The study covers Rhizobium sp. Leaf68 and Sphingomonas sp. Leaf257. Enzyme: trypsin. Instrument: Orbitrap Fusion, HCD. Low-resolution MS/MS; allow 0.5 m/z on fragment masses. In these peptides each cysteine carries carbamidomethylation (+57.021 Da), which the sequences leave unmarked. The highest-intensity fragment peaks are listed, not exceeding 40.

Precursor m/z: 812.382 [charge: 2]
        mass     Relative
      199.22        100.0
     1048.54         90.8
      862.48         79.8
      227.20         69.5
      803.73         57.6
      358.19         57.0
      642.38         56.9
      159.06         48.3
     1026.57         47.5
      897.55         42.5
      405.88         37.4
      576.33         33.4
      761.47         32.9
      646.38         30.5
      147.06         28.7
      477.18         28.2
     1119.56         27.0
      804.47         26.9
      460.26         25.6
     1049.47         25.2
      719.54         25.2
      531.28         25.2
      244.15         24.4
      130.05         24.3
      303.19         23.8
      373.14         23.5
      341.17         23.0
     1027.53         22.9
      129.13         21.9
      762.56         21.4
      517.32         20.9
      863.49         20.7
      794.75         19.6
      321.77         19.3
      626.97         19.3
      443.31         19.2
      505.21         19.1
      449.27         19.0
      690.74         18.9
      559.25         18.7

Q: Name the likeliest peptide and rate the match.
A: WGNFAWTDENQKK
Match probability: 99%
Close rivals: -

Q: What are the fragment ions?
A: 129.13 -> y1-H2O, 130.05 -> y1-NH3, 147.06 -> y1, 244.15 -> b2, 341.17 -> b3-NH3, 358.19 -> b3, 477.18 -> a4, 505.21 -> b4, 517.32 -> y4, 559.25 -> b5-NH3, 576.33 -> b5, 646.38 -> y5, 719.54 -> y12(2+), 761.47 -> y6, 803.73 -> precursor-H2O(2+), 862.48 -> y7, 1048.54 -> y8, 1049.47 -> y8 iso1, 1119.56 -> y9

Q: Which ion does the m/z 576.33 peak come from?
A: At m/z 576.33 the ion is b5, which denotes the first 5 residues (WGNFA), charge 1+.